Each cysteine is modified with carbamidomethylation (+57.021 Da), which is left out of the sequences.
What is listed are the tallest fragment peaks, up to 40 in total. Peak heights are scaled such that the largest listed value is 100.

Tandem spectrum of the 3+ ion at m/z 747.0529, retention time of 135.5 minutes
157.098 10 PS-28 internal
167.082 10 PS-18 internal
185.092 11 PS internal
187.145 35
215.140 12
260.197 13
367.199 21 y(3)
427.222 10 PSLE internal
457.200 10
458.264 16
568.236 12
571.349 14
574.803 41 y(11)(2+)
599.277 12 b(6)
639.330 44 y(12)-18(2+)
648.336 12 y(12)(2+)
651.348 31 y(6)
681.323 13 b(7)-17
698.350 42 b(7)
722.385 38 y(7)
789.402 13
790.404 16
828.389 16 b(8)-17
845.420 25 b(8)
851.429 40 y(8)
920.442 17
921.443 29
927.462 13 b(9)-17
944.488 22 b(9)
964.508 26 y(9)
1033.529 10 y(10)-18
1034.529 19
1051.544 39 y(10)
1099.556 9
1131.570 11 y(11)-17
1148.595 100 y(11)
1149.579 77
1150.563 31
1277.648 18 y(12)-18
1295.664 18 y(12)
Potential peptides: {"LQGDANVFVFPSLEAGNIGYK": "probable, 85%", "IQGDANVFVFPSLEAGNIGYK": "outside chance, 15%"}
I/L variants: identical fragment masses.
Modified residues: none; Molecular formula: C103H155N25O31; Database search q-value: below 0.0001; Measured neutral mass: 2238.137 Da
Likely interfering peptide: TLKDIMAEAEELK (2+, m/z 745.89): b(2) 215.14, y(2) 260.20, b(4) 458.26, b(5) 571.35, y(7) 789.40, y(8) 920.44

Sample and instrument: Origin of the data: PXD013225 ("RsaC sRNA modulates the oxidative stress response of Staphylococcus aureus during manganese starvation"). This one is from Staphylococcus aureus. Recorded for this sample: material: cytoplasmic proteins; method: label-free nanoLC-MS/MS. Protease for the digest: trypsin.